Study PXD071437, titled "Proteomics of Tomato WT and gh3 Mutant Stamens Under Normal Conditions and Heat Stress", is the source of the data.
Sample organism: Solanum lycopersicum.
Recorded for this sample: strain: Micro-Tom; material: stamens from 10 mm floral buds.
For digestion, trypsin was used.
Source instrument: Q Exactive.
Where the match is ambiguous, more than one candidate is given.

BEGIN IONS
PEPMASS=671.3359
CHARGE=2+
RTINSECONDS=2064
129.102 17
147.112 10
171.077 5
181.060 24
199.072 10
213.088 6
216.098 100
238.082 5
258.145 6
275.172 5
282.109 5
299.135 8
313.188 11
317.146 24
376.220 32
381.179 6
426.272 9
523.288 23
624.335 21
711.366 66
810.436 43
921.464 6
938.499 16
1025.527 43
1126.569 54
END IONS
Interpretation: SQTSQVSTFTQK (0.99)
Modifications: none
Elemental formula: C56H92N16O22
Calculated monoisotopic mass: 1340.6572 Da
Mass error: +0.0 ppm
Matched intensity: 87%
Cleavages seen: 10 of 11
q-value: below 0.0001
Source protein: Purple acid phosphatase (A0A3Q7EGU6)
Protein positions: 1058-1069
Protein's organism: Solanum lycopersicum
Stretches of unproven order: S1-Q2
Assigned peaks: y1-H2O = 129.102, y1 = 147.112, b2-NH3 = 199.072, b2 = 216.098, y2-NH3 = 258.145, y2 = 275.172, b3-H2O = 299.135, b3 = 317.146, y3 = 376.220, y4 = 523.288, y5 = 624.335, y6 = 711.366, y7 = 810.436, y8-NH3 = 921.464, y8 = 938.499, y9 = 1025.527, y10 = 1126.569